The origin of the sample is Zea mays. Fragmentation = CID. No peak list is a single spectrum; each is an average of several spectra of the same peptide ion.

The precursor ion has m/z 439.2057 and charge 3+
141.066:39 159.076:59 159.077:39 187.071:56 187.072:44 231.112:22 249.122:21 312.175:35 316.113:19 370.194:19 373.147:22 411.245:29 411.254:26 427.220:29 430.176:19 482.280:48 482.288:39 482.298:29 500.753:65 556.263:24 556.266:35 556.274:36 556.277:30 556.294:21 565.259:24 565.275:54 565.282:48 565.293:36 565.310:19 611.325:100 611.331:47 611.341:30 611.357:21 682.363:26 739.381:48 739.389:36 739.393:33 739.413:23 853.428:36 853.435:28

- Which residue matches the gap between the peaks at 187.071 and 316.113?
  The step is 129.042; glutamate (E) has residue mass 129.043 and matches it.

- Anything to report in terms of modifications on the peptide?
  No.

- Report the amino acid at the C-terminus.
  Arginine, i.e. R.

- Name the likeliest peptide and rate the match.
  GEEFNGAEAVHR (prob. 99%)

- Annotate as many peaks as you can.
  159.08 a2 | 187.07 b2 | 312.18 y2 | 316.11 b3 | 370.19 y7^2 | 411.25 y3 | 427.22 y8^2 | 482.28 y4 | 500.75 y9^2 | 556.27 y10-H2O^2 | 565.28 y10^2 | 611.33 y5 | 682.36 y6 | 739.38 y7 | 853.43 y8

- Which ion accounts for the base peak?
  m/z 611.325: y5, the last 5 residues (EAVHR), charge 1+.

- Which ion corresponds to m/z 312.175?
  The ion observed at m/z 312.175 is y2. It represents the last 2 residues (HR), charge 1+.

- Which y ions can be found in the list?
  y2, y3, y4, y5, y6, y7, y8, y9 and y10.